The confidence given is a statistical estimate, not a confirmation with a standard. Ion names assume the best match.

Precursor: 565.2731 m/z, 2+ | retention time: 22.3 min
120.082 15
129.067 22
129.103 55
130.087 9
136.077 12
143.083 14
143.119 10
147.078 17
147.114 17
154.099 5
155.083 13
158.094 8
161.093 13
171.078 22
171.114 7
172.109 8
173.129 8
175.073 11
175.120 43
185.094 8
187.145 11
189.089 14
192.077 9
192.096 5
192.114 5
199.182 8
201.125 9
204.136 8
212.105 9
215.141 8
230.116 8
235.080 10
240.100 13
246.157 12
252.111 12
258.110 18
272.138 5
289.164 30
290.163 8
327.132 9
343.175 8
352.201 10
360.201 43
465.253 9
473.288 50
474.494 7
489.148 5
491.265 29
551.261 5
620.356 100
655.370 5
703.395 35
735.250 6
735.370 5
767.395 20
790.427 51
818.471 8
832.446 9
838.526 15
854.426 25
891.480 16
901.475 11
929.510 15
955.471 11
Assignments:
mz,ion
175.120,y1 +R
246.157,y2 +A
360.201,y3 +N
473.288,y4 +I
620.356,y5 +F
767.395,y6 +M[+15.9949]
854.426,y7 +S
955.471,y8 +T
175.073,b2 +SS
158.094,y1-NH3
343.175,y3-NH3
703.395,y6-CH4SO
790.427,y7-CH4SO
891.480,y8-CH4SO
258.110,b3-H2O
147.078,a2
120.082,immonium F
Proposed peptide: SSTSM[+15.9949]FINAR
Match probability: 0.99
Modifications: oxidation on M5 | Mass error: +7.3 ppm | From protein: DNA repair endonuclease XPF (ERCC4, Q92889) | Residues: 331-340 | Precursor neutral mass: 1128.532 Da | Termini: one end was not made by the enzyme | Residues whose order the peaks leave open: none

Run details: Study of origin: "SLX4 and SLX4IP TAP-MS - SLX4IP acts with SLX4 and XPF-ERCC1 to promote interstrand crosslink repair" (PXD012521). Sample origin: Homo sapiens. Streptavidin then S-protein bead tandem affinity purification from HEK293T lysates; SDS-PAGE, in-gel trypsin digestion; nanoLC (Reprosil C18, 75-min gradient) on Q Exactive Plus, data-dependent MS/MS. Protein digestion was performed with trypsin. MS/MS fragmentation: HCD.